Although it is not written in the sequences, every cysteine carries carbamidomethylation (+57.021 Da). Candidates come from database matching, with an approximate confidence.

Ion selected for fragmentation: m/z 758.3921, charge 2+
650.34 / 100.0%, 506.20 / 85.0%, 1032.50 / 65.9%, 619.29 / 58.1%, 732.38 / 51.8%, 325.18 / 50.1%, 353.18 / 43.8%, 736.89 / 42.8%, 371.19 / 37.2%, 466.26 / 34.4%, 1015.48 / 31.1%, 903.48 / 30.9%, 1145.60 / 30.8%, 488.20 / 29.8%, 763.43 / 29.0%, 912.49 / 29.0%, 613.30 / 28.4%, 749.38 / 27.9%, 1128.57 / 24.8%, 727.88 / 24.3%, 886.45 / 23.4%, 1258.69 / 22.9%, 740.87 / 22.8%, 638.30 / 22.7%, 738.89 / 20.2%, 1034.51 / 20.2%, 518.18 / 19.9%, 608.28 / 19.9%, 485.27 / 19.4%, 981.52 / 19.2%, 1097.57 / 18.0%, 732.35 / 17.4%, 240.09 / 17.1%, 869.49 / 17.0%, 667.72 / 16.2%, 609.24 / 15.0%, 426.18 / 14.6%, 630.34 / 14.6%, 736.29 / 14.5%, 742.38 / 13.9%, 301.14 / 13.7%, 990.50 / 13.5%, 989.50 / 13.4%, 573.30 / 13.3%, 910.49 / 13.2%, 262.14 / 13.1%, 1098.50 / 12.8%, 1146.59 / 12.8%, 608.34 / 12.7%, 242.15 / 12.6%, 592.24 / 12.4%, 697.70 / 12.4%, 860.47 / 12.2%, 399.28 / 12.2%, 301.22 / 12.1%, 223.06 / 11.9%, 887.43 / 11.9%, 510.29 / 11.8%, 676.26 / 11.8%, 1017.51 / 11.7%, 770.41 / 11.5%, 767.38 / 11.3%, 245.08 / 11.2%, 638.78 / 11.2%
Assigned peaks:
y2 262.14
y4 506.20
y5 619.29
y6 732.38
y7 903.48
y8 1032.50
y9 1145.60
y9++ 573.30
y10 1258.69
b3 371.19
b5 613.30
y4-H2O 488.20
y7-NH3 886.45
y8-NH3 1015.48
y9-NH3 1128.57
b2-H2O 240.09
b3-H2O 353.18
b4-H2O 466.26
b6-NH3 767.38
precursor-H2O++ 749.38
internal QL 242.15
internal ED 245.08
Leading candidate: EQLIEK[Carbamyl]LIEDDK
Posterior probability: 90%
Chemical formula: C65H110N16O25 | Calculated monoisotopic mass: 1514.7828 Da | Mass error: -8.7 ppm | Share of listed intensity explained: 46% | Bonds covered: 8 of 11 | Measured neutral mass: 1514.770 Da | Residues the ladder does not order: E1-Q2, E9-D10, D11-K12

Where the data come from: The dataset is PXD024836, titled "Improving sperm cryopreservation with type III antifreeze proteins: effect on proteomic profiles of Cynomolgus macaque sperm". Sample details: organism: Macaca fascicularis; material: sperm. The peptides result from digestion with trypsin. Run on timsTOF Pro.